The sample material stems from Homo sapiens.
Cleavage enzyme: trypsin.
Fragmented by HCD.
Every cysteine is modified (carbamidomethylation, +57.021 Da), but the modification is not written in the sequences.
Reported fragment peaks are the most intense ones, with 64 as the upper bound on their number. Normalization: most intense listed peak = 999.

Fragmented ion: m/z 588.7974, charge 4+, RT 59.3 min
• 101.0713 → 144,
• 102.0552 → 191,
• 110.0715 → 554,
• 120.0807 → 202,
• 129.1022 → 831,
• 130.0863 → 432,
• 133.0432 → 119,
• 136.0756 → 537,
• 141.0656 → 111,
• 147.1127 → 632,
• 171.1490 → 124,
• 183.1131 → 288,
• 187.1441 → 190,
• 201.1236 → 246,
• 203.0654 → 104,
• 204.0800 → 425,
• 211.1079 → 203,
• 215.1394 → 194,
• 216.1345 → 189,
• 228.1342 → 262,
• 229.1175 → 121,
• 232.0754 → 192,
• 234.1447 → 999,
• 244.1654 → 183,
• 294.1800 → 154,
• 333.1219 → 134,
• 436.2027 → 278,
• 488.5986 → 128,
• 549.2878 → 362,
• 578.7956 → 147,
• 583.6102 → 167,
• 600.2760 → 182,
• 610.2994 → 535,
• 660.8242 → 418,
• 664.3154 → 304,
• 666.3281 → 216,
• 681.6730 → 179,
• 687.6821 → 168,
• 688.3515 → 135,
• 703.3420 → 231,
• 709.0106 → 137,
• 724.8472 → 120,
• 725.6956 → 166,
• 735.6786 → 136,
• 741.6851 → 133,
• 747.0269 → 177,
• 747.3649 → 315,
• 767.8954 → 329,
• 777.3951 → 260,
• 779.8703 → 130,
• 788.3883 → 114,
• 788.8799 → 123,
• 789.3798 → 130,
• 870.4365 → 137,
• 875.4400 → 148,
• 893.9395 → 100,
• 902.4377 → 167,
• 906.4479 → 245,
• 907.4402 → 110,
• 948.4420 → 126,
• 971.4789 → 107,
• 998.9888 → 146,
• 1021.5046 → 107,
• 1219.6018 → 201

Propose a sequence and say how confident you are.
LNQGTERHLM(+15.99)HLELDISDSK, 99%

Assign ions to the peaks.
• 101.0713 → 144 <Q immonium>,
• 102.0552 → 191 <E immonium>,
• 110.0715 → 554 <H immonium>,
• 120.0807 → 202 <n/a>,
• 129.1022 → 831 <y(1)-H2O>,
• 130.0863 → 432 <y(1)-NH3>,
• 133.0432 → 119 <n/a>,
• 136.0756 → 537 <n/a>,
• 141.0656 → 111 <n/a>,
• 147.1127 → 632 <y(1)>,
• 171.1490 → 124 <n/a>,
• 183.1131 → 288 <internal-IS-H2O>,
• 187.1441 → 190 <n/a>,
• 201.1236 → 246 <internal-IS>,
• 203.0654 → 104 <internal-SD>,
• 204.0800 → 425 <n/a>,
• 211.1079 → 203 <b(2)-NH3>,
• 215.1394 → 194 <n/a>,
• 216.1345 → 189 <y(2)-H2O>,
• 228.1342 → 262 <b(2)>,
• 229.1175 → 121 <internal-LD>,
• 232.0754 → 192 <n/a>,
• 234.1447 → 999 <y(2)>,
• 244.1654 → 183 <n/a>,
• 294.1800 → 154 <n/a>,
• 333.1219 → 134 <n/a>,
• 436.2027 → 278 <y(4)>,
• 488.5986 → 128 <n/a>,
• 549.2878 → 362 <y(5)>,
• 578.7956 → 147 <y(10)++>,
• 583.6102 → 167 <n/a>,
• 600.2760 → 182 <n/a>,
• 610.2994 → 535 <n/a>,
• 660.8242 → 418 <n/a>,
• 664.3154 → 304 <y(6)>,
• 666.3281 → 216 <y(17)+++>,
• 681.6730 → 179 <n/a>,
• 687.6821 → 168 <n/a>,
• 688.3515 → 135 <n/a>,
• 703.3420 → 231 <n/a>,
• 709.0106 → 137 <y(18)+++>,
• 724.8472 → 120 <n/a>,
• 725.6956 → 166 <n/a>,
• 735.6786 → 136 <n/a>,
• 741.6851 → 133 <n/a>,
• 747.0269 → 177 <y(19)+++>,
• 747.3649 → 315 <y(19)+++ isotope>,
• 767.8954 → 329 <n/a>,
• 777.3951 → 260 <y(7)>,
• 779.8703 → 130 <b(13)-NH3++>,
• 788.3883 → 114 <b(13)++>,
• 788.8799 → 123 <n/a>,
• 789.3798 → 130 <n/a>,
• 870.4365 → 137 <n/a>,
• 875.4400 → 148 <n/a>,
• 893.9395 → 100 <b(15)-NH3++>,
• 902.4377 → 167 <b(15)++>,
• 906.4479 → 245 <y(8)>,
• 907.4402 → 110 <n/a>,
• 948.4420 → 126 <n/a>,
• 971.4789 → 107 <n/a>,
• 998.9888 → 146 <y(17)++>,
• 1021.5046 → 107 <n/a>,
• 1219.6018 → 201 <n/a>

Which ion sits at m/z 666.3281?
m/z 666.3281 corresponds to y(17)+++, i.e. the last 17 residues (GTERHLMHLELDISDSK), charge 3+.